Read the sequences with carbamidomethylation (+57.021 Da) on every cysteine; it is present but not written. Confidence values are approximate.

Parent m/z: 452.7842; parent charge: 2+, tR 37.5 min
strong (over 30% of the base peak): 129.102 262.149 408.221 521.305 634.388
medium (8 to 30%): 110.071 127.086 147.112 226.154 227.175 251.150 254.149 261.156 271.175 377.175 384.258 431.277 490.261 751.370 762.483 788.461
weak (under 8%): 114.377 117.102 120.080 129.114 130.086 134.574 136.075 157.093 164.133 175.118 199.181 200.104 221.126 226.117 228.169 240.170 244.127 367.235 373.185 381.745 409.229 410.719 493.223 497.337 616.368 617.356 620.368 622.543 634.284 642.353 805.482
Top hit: KAAIVFQK, 65%; else something unlisted, 35%
Neutral mass: 903.554 Da
Interpreted peaks: 147.112 y1 | 521.305 y4 | 261.156 y4++ | 634.388 y5 | 271.175 b3 | 384.258 b4 | 129.102 y1-H2O | 130.086 y1-NH3 | 617.356 y5-NH3 | 254.149 b3-NH3 | 367.235 b4-NH3 | 120.080 F immonium

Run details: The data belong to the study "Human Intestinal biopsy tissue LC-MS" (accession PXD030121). Species: Homo sapiens. Recorded for this sample: material: colon biopsy tissue; clinical group: severe ulcerative colitis; treatment: none (no infliximab history). Peptides were generated by digestion with trypsin. Fragmentation was carried out by HCD, with Orbitrap Exploris 480 as the instrument.